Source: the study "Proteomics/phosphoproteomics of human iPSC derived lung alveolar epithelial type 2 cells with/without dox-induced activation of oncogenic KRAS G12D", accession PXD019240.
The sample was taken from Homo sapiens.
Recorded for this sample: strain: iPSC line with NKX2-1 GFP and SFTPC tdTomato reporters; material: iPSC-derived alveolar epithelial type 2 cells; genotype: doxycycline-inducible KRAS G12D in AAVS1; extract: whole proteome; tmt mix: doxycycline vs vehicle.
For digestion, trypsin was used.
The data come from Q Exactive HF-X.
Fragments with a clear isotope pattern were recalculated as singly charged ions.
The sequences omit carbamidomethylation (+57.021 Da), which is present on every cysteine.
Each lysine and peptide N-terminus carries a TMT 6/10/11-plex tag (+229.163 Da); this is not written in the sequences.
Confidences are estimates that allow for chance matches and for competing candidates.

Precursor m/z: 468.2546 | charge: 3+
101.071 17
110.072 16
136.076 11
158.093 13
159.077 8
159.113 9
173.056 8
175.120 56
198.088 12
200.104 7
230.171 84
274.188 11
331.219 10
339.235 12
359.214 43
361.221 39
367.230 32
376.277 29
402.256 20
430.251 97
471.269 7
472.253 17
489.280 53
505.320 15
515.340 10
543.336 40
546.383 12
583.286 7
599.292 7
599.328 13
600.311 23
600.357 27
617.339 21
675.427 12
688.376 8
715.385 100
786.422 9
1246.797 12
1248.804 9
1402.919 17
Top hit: EALGDAQQSVR (99%)
Modified residues: only the fixed ones
Monoisotopic mass: 1401.7415 Da
Precursor error: +0.3 ppm
Share of listed intensity explained: 77%
Cleavages seen: 10 of 10
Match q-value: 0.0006
Protein match: DnaJ homolog subfamily C member 7 (DNAJC7, Q99615)
Protein's organism: Homo sapiens
Measured neutral mass: 1401.742 Da
Residues the ladder does not order: none
Assignments: 101.07 = Q immonium; 158.09 = y1-NH3; 173.06 = internal GD; 175.12 = y1; 200.10 = internal AQ; 230.17 = tag ion; 274.19 = y2; 331.22 = a1; 359.21 = b1; 361.22 = y3; 402.26 = a2; 430.25 = b2; 471.27 = y4-H2O; 472.25 = y4-NH3; 489.28 = y4; 515.34 = a3; 543.34 = b3; 599.33 = y5-H2O; 600.31 = y5-NH3; 600.36 = b4; 617.34 = y5; 688.38 = y6; 715.39 = b5; 786.42 = b6